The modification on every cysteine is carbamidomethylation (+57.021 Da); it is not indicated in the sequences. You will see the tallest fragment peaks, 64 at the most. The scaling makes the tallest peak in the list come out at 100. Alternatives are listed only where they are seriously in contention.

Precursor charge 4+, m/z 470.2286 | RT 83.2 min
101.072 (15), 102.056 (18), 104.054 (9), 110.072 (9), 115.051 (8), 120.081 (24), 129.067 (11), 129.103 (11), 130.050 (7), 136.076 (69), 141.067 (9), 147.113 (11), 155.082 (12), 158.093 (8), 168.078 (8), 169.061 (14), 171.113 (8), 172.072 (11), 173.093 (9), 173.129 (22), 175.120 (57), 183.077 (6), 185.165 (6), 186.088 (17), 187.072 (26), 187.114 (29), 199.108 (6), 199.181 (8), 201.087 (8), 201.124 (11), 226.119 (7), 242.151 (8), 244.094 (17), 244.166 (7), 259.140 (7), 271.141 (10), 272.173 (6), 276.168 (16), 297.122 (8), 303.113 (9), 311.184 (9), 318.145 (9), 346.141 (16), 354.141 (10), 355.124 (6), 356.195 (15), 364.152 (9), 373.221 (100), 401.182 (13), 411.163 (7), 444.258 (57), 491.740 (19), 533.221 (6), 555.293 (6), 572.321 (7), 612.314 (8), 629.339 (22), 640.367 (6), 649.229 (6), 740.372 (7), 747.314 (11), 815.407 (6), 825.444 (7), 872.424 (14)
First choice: EAYMGNVLQGGEGQAPTR
P(correct): 99%
Modifications: none
Elemental formula: C78H124N24O28S
Calculated mass: 1876.8738 Da
Taxon: Homo sapiens
Ion assignments: Q immonium 101.07, a1 102.06, M immonium 104.05, internal GG 115.05, Y immonium 136.08, y1-NH3 158.09, internal GE-H2O 169.06, internal PT-CO 171.11, internal GN 172.07, a2 173.09, y1 175.12, b2-H2O 183.08, internal QG 186.09, internal GE 187.07, y3^2 187.11, internal PT 199.11, b2 201.09, internal LQ 242.15, internal GGE 244.09, y2-NH3 259.14, internal GNV 271.14, y2 276.17, internal MGN 303.11, b3-H2O 346.14, y3-NH3 356.20, b3 364.15, y3 373.22, y4 444.26, y10-H2O^2 491.74, y5-NH3 555.29, y5 572.32, y6-NH3 612.31, y6 629.34, b6-NH3 649.23, y7-H2O 740.37, b7-H2O 747.31, y8 815.41, y9 872.42

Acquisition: Organism(s): Homo sapiens. Recorded for this sample: method: Q Exactive, LC-MS/MS. Proteolysis was carried out with trypsin. Ion dissociation was performed by HCD.